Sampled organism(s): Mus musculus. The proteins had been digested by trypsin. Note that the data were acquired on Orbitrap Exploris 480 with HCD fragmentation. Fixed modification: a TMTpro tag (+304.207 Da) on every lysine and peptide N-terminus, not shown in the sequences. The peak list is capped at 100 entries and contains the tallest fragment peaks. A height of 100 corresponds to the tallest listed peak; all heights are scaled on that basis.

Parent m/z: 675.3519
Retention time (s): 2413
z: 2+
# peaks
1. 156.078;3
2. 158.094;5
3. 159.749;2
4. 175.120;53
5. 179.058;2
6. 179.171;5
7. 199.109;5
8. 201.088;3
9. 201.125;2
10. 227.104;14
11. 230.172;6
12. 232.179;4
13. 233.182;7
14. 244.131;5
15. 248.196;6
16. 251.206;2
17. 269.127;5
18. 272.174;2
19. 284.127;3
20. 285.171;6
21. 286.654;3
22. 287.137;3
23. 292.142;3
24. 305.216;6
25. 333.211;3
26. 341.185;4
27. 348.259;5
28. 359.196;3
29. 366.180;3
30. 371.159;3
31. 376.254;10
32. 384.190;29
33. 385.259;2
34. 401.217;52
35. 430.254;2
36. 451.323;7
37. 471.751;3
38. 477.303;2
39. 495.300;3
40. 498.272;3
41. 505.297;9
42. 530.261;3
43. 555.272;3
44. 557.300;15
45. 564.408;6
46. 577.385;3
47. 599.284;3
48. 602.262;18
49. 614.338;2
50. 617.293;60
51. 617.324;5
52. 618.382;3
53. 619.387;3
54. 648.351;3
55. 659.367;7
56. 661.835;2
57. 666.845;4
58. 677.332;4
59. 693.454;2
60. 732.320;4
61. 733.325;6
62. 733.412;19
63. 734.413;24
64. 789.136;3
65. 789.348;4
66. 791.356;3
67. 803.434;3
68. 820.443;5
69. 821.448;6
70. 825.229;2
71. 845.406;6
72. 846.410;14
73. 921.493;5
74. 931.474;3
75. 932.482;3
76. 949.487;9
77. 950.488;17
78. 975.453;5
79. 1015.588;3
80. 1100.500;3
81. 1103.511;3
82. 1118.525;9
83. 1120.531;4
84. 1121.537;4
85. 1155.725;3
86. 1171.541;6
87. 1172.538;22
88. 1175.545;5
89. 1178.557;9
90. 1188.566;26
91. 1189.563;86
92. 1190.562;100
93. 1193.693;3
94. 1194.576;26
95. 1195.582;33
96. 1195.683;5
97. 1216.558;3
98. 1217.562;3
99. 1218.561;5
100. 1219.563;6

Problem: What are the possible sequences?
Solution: AELDSEPER (confidence 99%)

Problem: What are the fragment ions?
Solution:
y1	175.120
y3	401.217
y4	530.261
y5	617.293
y6	732.320
y7	845.406
b1	376.254
b2	505.297
b3	618.382
b4	733.412
b5	820.443
b6	949.487
y1-17	158.094
y2-17	287.137
y3-17	384.190
y5-18	599.284
b6-18	931.474
a1	348.259
a2	477.303
a6	921.493
p-17^2	666.845
whole tag	305.216
b6-18 iso1	932.482

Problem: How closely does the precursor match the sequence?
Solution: Theoretical m/z 675.3470; mass error +7.2 ppm.

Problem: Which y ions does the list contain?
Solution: y1, y3, y4, y5, y6 and y7.